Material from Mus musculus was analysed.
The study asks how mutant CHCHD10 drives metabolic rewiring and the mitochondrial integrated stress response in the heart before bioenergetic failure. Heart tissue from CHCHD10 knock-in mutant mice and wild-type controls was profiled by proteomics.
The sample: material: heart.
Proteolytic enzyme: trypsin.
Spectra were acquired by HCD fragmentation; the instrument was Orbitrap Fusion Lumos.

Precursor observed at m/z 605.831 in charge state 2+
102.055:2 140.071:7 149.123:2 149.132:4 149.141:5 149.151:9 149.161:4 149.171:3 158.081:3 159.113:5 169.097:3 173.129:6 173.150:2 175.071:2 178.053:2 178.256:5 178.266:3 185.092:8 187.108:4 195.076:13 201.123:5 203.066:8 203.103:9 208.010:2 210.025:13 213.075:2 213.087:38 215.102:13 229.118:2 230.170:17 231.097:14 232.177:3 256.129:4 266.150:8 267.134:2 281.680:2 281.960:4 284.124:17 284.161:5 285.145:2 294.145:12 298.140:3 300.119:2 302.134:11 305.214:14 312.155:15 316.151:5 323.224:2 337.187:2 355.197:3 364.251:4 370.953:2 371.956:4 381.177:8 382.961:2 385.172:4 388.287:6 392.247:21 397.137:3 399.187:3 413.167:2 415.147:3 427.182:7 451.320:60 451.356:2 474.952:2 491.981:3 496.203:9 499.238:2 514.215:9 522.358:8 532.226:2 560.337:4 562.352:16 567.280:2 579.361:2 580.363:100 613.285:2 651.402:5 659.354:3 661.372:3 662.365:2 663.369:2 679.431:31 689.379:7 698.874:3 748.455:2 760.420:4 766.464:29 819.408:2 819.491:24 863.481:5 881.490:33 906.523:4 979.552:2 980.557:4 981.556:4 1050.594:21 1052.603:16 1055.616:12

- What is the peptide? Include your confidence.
  ETVDSVEK(tmtpro)
P(correct): 99%

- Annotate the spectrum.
  102.055 [a1], 159.113 [internal SV-CO], 169.097 [internal SV-H2O], 173.129 [internal TV-CO], 175.071 [internal DS-CO], 187.108 [internal SV], 201.123 [internal TV], 203.066 [internal DS], 203.103 [a2], 213.087 [b2-H2O], 215.102 [internal VD], 229.118 [internal VE], 231.097 [b2], 284.124 [internal VDS-H2O], 298.140 [internal TVD-H2O], 302.134 [internal VDS], 305.214 [tag ion], 312.155 [b3-H2O], 316.151 [internal TVD], 427.182 [b4-H2O], 451.320 [y1], 514.215 [b5-H2O], 532.226 [b5], 562.352 [y2-H2O], 580.363 [y2], 613.285 [b6-H2O], 679.431 [y3], 748.455 [y4-H2O], 766.464 [y4], 863.481 [y5-H2O], 881.490 [y5], 980.557 [y6], 981.556 [y6 isotope]

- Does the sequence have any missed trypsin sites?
  None.